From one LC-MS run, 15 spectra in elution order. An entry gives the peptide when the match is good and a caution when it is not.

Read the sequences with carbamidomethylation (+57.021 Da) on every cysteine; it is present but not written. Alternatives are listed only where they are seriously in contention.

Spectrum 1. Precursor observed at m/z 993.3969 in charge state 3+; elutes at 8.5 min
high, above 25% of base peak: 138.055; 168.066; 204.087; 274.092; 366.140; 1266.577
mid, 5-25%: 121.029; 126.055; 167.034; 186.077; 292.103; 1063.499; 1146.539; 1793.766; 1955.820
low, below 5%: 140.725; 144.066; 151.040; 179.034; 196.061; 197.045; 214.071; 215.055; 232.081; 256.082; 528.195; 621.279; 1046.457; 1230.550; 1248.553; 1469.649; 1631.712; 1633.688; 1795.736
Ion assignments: none
Peptide call: no peptide assigned

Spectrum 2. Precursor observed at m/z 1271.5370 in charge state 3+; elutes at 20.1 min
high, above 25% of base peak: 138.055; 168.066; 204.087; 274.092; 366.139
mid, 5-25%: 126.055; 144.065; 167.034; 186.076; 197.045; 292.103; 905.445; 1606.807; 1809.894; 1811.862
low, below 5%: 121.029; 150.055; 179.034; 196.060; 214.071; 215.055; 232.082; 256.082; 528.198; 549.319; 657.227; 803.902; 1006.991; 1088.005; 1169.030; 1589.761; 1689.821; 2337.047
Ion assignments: none
Peptide call: not identified

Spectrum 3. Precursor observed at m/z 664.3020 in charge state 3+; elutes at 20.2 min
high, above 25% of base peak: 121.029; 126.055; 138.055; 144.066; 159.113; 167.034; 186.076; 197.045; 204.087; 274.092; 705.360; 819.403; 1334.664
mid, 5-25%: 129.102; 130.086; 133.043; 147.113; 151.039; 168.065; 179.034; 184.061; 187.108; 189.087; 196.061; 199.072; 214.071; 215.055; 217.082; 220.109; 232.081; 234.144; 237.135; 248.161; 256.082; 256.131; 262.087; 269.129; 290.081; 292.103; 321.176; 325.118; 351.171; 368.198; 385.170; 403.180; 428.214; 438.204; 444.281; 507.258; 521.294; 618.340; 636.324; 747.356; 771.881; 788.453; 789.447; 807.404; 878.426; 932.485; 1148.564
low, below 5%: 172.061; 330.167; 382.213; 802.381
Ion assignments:
- 147.113: y1
- 507.258: y4
- 705.360: y6
- 819.403: y7
- 932.485: y8
- 1148.564: y10
- 187.108: b2
- 403.180: b4
- 129.102: y1-H2O
- 130.086: y1-NH3
- 802.381: y7-NH3
- 256.131: b3-H2O
- 385.170: b4-H2O
- 159.113: a2
- 138.055: ox HexNAc fragment
- 144.066: ox HexNAc fragment
- 168.065: ox HexNAc-2H2O
- 186.076: ox HexNAc-H2O
- 204.087: ox HexNAc
- 274.092: ox NeuAc-H2O
- 292.103: ox NeuAc
- 1334.664: Y0
- 189.087: internal SE-CO
- 199.072: internal SE-H2O
- 217.082: internal SE
- 330.167: internal SEI
- 428.214: internal PTTQ
Peptide call: SVSEINPTTQMK, carrying O-linked sugar of composition HexNAc1Hex1NeuAc1 (+656.228 Da) at an undetermined site [high]

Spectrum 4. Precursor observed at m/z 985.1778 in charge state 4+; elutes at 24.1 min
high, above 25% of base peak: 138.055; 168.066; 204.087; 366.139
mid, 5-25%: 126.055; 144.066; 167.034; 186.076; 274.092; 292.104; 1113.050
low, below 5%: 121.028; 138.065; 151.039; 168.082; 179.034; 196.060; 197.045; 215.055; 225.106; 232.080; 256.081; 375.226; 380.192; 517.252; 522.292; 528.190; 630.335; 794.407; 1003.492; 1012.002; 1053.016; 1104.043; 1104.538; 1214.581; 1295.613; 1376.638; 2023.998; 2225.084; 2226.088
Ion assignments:
- 375.226: y3
- 522.292: y4
- 794.407: y7
- 380.192: b3
- 517.252: b4
- 630.335: b5
- 138.055: ox HexNAc fragment
- 144.066: ox HexNAc fragment
- 168.066: ox HexNAc-2H2O
- 186.076: ox HexNAc-H2O
- 204.087: ox HexNAc
- 274.092: ox NeuAc-H2O
- 292.104: ox NeuAc
- 366.139: ox HexHexNAc
- 528.190: ox Hex2HexNAc
- 1113.050: Y1^2+
- 1214.581: Y2^2+
- 1295.613: Y3^2+
- 1376.638: Y4^2+
- 2225.084: Y1
- 2226.088: Y1 iso1
Peptide call: ELHHLQEQN(+1913.68)VSNAFLDK at M+2 [high]

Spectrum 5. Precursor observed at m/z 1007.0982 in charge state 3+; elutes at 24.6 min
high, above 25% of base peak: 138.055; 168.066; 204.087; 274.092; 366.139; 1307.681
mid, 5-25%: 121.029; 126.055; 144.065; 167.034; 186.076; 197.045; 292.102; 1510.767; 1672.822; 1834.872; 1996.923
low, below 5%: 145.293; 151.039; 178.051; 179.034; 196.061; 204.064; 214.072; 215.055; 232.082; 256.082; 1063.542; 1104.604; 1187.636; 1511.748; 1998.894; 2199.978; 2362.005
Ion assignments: none
Peptide call: not identified

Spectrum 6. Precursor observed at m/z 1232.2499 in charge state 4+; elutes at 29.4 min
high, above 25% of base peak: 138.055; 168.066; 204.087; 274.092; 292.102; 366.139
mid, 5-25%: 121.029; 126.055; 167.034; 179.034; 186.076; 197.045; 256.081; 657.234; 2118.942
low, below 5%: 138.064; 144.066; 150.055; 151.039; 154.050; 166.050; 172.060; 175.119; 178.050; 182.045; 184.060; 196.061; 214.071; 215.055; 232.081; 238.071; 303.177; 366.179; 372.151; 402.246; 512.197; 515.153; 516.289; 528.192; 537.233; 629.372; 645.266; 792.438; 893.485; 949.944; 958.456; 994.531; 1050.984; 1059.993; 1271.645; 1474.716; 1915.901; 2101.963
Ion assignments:
- 175.119: y1
- 303.177: y2
- 402.246: y3
- 516.289: y4
- 629.372: y5
- 792.438: y6
- 893.485: y7
- 994.531: y8
- 1271.645: y10
- 372.151: b3
- 645.266: b5
- 515.153: b4-NH3
- 138.055: ox HexNAc fragment
- 144.066: ox HexNAc fragment
- 168.066: ox HexNAc-2H2O
- 186.076: ox HexNAc-H2O
- 204.087: ox HexNAc
- 366.139: ox HexHexNAc
- 512.197: ox HexHexNAcFuc
- 528.192: ox Hex2HexNAc
- 958.456: Y0^2+
- 1059.993: Y1^2+
- 1915.901: Y0
Peptide call: QDQCIYNTTYLNVQR carrying about 3010 Da of N-glycan of unsettled composition [high]

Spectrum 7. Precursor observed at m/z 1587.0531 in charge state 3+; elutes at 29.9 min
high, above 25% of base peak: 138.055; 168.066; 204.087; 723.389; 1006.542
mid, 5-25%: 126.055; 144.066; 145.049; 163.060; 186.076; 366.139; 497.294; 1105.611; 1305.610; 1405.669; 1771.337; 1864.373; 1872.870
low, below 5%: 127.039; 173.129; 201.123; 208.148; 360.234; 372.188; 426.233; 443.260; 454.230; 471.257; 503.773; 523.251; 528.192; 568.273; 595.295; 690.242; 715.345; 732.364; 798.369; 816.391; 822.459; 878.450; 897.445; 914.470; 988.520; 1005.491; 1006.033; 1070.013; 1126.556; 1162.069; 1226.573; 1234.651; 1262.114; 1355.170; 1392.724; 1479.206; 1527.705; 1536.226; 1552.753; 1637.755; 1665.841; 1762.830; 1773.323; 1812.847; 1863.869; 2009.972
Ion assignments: none
Peptide call: no reliable match

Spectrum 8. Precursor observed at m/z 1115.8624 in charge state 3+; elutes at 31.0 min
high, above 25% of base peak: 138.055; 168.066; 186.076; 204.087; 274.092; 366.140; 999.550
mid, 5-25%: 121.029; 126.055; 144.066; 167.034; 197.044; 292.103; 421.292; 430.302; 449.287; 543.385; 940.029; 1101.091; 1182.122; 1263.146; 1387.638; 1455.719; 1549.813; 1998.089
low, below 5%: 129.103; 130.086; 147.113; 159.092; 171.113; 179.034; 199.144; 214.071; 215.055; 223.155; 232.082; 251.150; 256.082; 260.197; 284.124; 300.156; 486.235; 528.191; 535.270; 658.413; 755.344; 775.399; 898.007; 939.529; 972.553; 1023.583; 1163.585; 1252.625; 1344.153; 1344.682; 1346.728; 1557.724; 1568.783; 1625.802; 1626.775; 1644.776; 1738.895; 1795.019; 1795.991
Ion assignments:
- 147.113: y1
- 260.197: y2
- 430.302: y4
- 543.385: y5
- 658.413: y6
- 1346.728: y12
- 199.144: b2
- 449.287: b4
- 1252.625: b11
- 129.103: y1-H2O
- 130.086: y1-NH3
- 421.292: a4
- 138.055: ox HexNAc fragment
- 144.066: ox HexNAc fragment
- 168.066: ox HexNAc-2H2O
- 186.076: ox HexNAc-H2O
- 204.087: ox HexNAc
- 274.092: ox NeuAc-H2O
- 292.103: ox NeuAc
- 366.140: ox HexHexNAc
- 528.191: ox Hex2HexNAc
- 898.007: Y0^2+
- 999.550: Y1^2+
- 1101.091: Y2^2+
- 1182.122: Y3^2+
- 1263.146: Y4^2+
- 1795.019: Y0
- 1998.089: Y1
- 171.113: internal IG
- 223.155: internal LH-CO
- 251.150: internal LH
Peptide call: VVLHPN(+1548.54)YSQVDIGLIK at M+2 [high]

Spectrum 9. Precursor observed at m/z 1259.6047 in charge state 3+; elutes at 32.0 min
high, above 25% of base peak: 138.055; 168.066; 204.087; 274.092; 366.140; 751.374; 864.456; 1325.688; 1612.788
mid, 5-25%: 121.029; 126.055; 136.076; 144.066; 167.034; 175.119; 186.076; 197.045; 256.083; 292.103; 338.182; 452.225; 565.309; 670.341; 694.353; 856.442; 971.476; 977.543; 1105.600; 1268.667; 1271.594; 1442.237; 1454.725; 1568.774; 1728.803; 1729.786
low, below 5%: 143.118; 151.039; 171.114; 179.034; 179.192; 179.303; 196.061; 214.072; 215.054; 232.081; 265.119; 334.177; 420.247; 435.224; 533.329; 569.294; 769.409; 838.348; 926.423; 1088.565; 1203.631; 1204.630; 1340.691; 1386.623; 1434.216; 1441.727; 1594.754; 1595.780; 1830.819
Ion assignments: none
Peptide call: unidentified

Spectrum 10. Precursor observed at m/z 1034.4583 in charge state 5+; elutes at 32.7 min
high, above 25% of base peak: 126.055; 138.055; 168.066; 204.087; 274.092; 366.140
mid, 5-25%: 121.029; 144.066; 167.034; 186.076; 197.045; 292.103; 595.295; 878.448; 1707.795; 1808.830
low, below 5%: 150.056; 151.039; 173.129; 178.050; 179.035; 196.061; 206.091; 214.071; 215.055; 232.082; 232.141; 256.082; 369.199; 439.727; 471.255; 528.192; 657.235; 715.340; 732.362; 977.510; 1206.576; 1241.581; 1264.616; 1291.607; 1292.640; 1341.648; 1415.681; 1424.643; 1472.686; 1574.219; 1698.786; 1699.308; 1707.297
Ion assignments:
- 232.141: y2
- 369.199: y3
- 595.295: y5
- 878.448: y8
- 439.727: y8^2+
- 977.510: y9
- 1264.616: y12
- 1424.643: y13
- 1241.581: y23^2+
- 1341.648: y25^2+
- 471.255: b5
- 732.362: b7
- 715.340: b7-NH3
- 173.129: a2
- 138.055: ox HexNAc fragment
- 144.066: ox HexNAc fragment
- 168.066: ox HexNAc-2H2O
- 186.076: ox HexNAc-H2O
- 204.087: ox HexNAc
- 366.140: ox HexHexNAc
- 528.192: ox Hex2HexNAc
- 1707.297: Y0^2+
- 1808.830: Y1^2+
- 1707.795: Y0^2+ iso1
Peptide call: SLGNVNFTVSAEALESQELCGTEVPSVPEHGR with an N-glycan of about 1753 Da, composition not settled, taking the precursor as the M+2 isotope peak [high]

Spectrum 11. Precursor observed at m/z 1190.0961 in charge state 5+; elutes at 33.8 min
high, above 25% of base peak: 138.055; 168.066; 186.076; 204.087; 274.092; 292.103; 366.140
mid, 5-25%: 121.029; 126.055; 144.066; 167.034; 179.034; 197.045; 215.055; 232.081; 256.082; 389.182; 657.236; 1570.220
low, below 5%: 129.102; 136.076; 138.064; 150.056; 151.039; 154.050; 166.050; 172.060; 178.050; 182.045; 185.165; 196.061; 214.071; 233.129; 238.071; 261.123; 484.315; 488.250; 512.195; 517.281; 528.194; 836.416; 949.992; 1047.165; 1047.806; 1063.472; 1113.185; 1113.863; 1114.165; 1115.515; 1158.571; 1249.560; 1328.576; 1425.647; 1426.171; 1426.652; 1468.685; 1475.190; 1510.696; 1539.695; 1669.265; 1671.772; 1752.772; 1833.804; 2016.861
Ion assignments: none
Peptide call: unidentified

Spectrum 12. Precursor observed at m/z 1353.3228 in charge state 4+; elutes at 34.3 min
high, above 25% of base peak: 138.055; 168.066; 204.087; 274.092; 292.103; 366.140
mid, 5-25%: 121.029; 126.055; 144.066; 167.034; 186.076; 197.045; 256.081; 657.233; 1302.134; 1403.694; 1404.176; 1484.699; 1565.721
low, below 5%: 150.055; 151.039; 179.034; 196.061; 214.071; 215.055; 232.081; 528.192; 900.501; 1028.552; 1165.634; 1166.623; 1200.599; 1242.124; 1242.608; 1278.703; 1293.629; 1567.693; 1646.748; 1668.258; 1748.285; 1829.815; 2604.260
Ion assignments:
- 900.501: y7
- 1028.552: y8
- 1165.634: y9
- 1278.703: y10
- 138.055: ox HexNAc fragment
- 144.066: ox HexNAc fragment
- 168.066: ox HexNAc-2H2O
- 186.076: ox HexNAc-H2O
- 204.087: ox HexNAc
- 366.140: ox HexHexNAc
- 528.192: ox Hex2HexNAc
- 1200.599: Y0^2+
- 1302.134: Y1^2+
- 1403.694: Y2^2+
- 1484.699: Y3^2+
- 1565.721: Y4^2+
- 1646.748: Y5^2+
Peptide call: FNLTETSEAEIHQSFQHLLR carrying about 3010 Da of N-glycan of unsettled composition [high]

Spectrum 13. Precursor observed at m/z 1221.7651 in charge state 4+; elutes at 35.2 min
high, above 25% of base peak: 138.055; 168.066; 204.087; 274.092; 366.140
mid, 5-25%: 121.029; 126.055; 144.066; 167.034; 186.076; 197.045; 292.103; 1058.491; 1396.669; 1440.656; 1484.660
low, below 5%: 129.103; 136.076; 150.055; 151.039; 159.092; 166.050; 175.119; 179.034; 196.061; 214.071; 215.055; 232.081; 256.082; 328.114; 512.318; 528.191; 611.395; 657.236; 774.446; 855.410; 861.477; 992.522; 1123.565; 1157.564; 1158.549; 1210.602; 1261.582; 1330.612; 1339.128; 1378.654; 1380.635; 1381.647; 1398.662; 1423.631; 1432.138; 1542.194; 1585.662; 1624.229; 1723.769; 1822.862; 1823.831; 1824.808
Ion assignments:
- 175.119: y1
- 855.410: y7
- 512.318: b5
- 611.395: b6
- 774.446: b7
- 861.477: b8
- 992.522: b9
- 1123.565: b10
- 1210.602: b11
- 1396.669: b12
- 1723.769: b15
- 1822.862: b16
- 1378.654: b12-H2O
- 138.055: ox HexNAc fragment
- 144.066: ox HexNAc fragment
- 168.066: ox HexNAc-2H2O
- 186.076: ox HexNAc-H2O
- 204.087: ox HexNAc
- 274.092: ox NeuAc-H2O
- 292.103: ox NeuAc
- 366.140: ox HexHexNAc
- 528.191: ox Hex2HexNAc
- 657.236: ox HexHexNAcNeuAc
- 1339.128: Y0^2+
- 1440.656: Y1^2+
- 1542.194: Y2^2+
- 328.114: internal PDD
- 136.076: immonium Y
- 159.092: immonium W
Peptide call: KALQAVYSMMSWPDDVPPEGWN(+2204.77)R at M+2 [high]

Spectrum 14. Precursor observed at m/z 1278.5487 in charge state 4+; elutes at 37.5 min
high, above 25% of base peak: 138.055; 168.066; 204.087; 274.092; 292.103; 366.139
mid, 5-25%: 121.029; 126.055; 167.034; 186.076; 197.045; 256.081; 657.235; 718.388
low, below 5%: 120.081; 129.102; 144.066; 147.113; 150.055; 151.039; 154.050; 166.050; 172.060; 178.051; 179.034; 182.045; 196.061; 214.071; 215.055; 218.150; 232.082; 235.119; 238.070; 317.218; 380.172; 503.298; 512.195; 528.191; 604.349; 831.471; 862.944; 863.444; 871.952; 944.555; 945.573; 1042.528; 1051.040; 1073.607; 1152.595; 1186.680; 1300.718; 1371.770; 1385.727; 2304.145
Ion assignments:
- 147.113: y1
- 218.150: y2
- 317.218: y3
- 503.298: y4
- 604.349: y5
- 718.388: y6
- 831.471: y7
- 944.555: y8
- 1073.607: y9
- 1186.680: y10
- 1300.718: y11
- 1371.770: y12
- 129.102: y1-H2O
- 138.055: ox HexNAc fragment
- 144.066: ox HexNAc fragment
- 168.066: ox HexNAc-2H2O
- 186.076: ox HexNAc-H2O
- 204.087: ox HexNAc
- 366.139: ox HexHexNAc
- 512.195: ox HexHexNAcFuc
- 528.191: ox Hex2HexNAc
- 1051.040: Y0^2+
- 1152.595: Y1^2+
Peptide call: VLSNNSDANLELINTWVAK with an N-glycan of about 3010 Da, composition not settled [high]

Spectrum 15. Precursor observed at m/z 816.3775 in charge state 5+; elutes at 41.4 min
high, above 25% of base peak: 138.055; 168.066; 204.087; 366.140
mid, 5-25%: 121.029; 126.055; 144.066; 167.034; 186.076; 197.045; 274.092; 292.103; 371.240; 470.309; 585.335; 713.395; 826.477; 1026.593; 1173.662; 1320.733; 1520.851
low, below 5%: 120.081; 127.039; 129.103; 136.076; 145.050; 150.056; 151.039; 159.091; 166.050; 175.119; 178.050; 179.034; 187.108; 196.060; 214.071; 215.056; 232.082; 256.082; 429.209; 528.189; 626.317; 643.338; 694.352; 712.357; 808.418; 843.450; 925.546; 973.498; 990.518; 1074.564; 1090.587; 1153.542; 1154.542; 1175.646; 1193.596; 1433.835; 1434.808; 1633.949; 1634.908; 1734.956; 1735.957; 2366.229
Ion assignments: none
Peptide call: no peptide assigned

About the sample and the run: The biological source of the sample is Homo sapiens. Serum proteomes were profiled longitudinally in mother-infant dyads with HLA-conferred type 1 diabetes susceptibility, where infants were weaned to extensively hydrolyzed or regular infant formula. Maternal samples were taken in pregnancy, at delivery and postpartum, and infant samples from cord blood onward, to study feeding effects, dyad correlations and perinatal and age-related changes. Sample details: material: serum; clinical group: HLA-conferred type 1 diabetes risk. Protease used: trypsin. Spectra from Q Exactive HF, fragmentation method HCD.